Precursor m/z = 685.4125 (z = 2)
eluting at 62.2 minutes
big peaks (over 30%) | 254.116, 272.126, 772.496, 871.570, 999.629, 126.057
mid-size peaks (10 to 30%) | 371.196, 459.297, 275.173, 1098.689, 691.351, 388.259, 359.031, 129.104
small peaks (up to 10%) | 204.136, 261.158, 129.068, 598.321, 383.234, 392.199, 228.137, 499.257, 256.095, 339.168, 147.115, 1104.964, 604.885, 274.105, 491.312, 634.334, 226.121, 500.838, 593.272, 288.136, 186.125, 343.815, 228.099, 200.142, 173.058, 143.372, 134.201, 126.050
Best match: [Acetyl]-TQVQVSLLALAGK
Confidence: secure, 99%
PTMs: acetylation on the N-terminus
Formula: C61H108N16O19
Mass error: +9.3 ppm
Share of listed intensity explained: 74%
Cleavages seen: 9 of 12
Source protein: Calponin-2 (CNN2, Q99439)
Location: 118-130
Observed mass: 1368.810 Da
Stretches of unproven order: T1-Q2, S6-L8
Peak annotations: y1 (147.12), y2 (204.14), y3 (275.17), y4 (388.26), y5 (459.30), y8 (772.50), y9 (871.57), y10 (999.63), y11 (1098.69), b2 (272.13), b3 (371.20), b4 (499.26), b5 (598.32), y1-H2O (129.10), y2-H2O (186.13), y10-H2O²⁺ (491.31), b2-H2O (254.12), internal AG (129.07), internal QV-CO (200.14), internal QV (228.14)

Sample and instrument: Organism(s): Homo sapiens. Fragmentation type: HCD.